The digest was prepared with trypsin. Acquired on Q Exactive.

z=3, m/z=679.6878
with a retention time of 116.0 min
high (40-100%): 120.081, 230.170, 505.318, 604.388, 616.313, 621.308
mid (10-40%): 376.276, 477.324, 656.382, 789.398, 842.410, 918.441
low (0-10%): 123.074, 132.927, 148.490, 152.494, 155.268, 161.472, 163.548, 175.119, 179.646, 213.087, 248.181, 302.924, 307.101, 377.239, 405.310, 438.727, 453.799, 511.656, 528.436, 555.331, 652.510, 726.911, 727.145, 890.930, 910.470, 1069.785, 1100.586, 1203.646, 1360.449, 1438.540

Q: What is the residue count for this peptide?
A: It contains 14 residues.

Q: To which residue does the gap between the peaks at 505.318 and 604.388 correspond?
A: The match is valine (V): gap 99.070, residue mass 99.068.

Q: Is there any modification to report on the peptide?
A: Yes, report a TMT 6/10/11-plex tag on the N-terminus and a TMT 6/10/11-plex tag on K14.

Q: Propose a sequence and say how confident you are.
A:
- (tmt)-FEDPAEGEDTLVEK(tmt) (99%)

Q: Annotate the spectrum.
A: {"621.308": "b(3)", "230.170": "whole tag", "616.313": "y(9)-NH3++", "120.081": "Imm-F", "604.388": "y(3)", "505.318": "y(2)", "376.276": "y(1)", "789.398": "b(5)", "918.441": "b(6)", "213.087": "int. DP", "377.239": "b(1)"}

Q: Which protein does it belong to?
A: V-type proton ATPase catalytic subunit A (VHA-A, O23654), residues 590 to 603 (shared; other genes: 1).

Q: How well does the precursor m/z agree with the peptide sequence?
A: +2.9 ppm, based on a calculated m/z of 679.6858.